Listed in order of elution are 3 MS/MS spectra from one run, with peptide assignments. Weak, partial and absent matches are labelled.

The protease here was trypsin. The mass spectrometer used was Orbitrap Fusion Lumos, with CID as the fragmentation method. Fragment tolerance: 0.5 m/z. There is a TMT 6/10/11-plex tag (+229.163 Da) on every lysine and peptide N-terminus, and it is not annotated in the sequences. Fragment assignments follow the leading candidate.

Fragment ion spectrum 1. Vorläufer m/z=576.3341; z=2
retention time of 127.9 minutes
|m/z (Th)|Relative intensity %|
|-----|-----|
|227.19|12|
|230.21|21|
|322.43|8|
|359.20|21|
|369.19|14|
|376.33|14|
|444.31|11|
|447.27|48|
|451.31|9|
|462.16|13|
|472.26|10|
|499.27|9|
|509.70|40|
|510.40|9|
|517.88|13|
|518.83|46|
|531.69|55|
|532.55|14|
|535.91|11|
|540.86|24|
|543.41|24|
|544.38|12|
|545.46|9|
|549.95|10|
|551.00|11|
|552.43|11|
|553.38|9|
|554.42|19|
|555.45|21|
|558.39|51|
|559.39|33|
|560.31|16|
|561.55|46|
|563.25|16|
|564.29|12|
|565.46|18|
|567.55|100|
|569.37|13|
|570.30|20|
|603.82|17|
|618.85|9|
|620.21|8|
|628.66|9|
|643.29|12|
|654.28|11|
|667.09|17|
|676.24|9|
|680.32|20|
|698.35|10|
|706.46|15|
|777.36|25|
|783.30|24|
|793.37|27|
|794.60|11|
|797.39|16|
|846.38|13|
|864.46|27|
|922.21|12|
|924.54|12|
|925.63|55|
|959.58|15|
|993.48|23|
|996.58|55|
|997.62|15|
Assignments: y4 472.26, b4 680.32, b6 +LA 864.46, b6-H2O 846.38, b7-H2O 959.58, b1 or y3 359.20, b5 or y7 793.37, precursor-H2O++ 567.55
Proposed peptide: EYTGLALR
ID confidence: 30%
Next best: something else, 70%

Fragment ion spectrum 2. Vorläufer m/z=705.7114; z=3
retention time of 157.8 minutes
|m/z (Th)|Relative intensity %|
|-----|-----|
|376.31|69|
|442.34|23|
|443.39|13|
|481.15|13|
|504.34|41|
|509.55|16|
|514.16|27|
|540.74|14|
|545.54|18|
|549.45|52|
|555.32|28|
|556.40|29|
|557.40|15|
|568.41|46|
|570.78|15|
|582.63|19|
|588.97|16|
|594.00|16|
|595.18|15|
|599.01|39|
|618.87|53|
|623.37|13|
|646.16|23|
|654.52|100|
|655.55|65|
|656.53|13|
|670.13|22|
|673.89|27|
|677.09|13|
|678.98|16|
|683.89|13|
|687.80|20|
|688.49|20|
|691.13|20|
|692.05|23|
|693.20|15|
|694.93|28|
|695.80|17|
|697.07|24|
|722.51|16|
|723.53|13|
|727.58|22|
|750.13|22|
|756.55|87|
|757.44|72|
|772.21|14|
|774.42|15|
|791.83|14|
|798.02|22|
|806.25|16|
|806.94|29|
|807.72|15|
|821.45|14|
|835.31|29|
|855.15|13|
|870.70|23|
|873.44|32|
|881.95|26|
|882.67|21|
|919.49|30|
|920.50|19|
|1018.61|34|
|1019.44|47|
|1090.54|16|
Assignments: y1 +K 376.31, y2 +Q 504.34, y7++ 549.45, y8++ +V 599.01, b2 +LV 442.34, b6 919.49, b7 +V 1018.61, b8++ +A 545.54, b9++ +M(+15.99) 618.87, b11++ +M(+15.99)D 750.13, b13++ +LQ 870.70, b6 isotope 920.50
Proposed peptide: LVSNEFVAM(+15.99)M(+15.99)DLQK
ID confidence: 99%
Calculated mass: 2114.1157 Da
Explained intensity: 25%

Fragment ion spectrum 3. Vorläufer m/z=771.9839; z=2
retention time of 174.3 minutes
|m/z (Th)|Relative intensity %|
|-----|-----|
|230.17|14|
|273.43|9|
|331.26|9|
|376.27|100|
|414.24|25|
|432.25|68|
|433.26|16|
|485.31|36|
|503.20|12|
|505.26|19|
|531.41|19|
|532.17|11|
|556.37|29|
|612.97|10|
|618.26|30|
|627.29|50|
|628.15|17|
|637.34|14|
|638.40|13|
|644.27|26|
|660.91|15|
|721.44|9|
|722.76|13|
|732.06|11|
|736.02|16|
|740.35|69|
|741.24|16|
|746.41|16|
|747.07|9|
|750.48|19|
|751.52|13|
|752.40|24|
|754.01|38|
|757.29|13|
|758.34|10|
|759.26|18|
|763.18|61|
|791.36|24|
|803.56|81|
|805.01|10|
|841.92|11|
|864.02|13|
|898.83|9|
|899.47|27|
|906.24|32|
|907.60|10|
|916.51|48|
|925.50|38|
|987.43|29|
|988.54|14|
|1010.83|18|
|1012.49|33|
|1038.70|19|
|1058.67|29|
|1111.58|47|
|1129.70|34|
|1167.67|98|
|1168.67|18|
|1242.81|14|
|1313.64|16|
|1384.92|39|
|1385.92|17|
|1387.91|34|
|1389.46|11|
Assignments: y1 +K 376.27, y2 +E 505.26, y3 +I 618.26, y4 +Q 746.41, y5 +G 803.56, y6 +L 916.51, y7 +A 987.43, y8 +A 1058.67, y9 +A 1129.70, y10 +L 1242.81, b2 +AL 414.24, b3 +A 485.31, b4 +A 556.37, b5 +A 627.29, b6 +L 740.35, b8 +GQ 925.50, b9 +I 1038.70, b10 +E 1167.67, y6-NH3 899.47, b8-H2O 907.60, precursor-H2O++ 763.18, b5 isotope 628.15, b6 isotope 741.24, y7 isotope 988.54, b10 isotope 1168.67
Proposed peptide: ALAAALGQIEK
ID confidence: 99%
Calculated mass: 1541.9547 Da
Explained intensity: 55%